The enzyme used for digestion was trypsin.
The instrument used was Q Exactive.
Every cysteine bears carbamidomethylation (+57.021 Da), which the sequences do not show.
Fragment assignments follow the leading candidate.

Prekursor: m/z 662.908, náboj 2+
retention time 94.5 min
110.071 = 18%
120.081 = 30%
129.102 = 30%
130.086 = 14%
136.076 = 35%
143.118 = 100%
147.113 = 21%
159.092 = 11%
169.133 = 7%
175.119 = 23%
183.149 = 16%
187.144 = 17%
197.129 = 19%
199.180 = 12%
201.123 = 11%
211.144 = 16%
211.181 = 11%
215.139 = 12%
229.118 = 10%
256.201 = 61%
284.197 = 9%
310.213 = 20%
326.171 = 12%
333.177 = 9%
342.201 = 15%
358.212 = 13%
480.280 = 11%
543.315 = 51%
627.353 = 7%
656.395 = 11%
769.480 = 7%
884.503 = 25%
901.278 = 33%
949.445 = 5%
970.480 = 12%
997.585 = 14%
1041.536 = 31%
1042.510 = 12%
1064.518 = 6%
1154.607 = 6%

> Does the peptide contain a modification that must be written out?
No, there is none to report.

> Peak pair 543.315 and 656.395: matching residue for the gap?
The difference is 113.080, which corresponds to leucine or isoleucine (L/I), residue mass 113.084.

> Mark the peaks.
- 129.102: y1-H2O+
- 130.086: y1-NH3+
- 147.113: y1+
- 187.144: a2+
- 197.129: b2-H2O+
- 201.123: y2-NH3+
- 215.139: b2+
- 310.213: b3-H2O+
- 326.171: internal-PLD
- 333.177: y3+
- 342.201: internal-LID
- 543.315: y5+
- 656.395: y6+
- 769.480: y7+
- 884.503: y8+
- 997.585: y9+

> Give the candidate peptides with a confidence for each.
LTLIDILPLDAK
Certainty: near certain, 99%

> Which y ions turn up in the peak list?
y1, y3, y5, y6, y7, y8 and y9.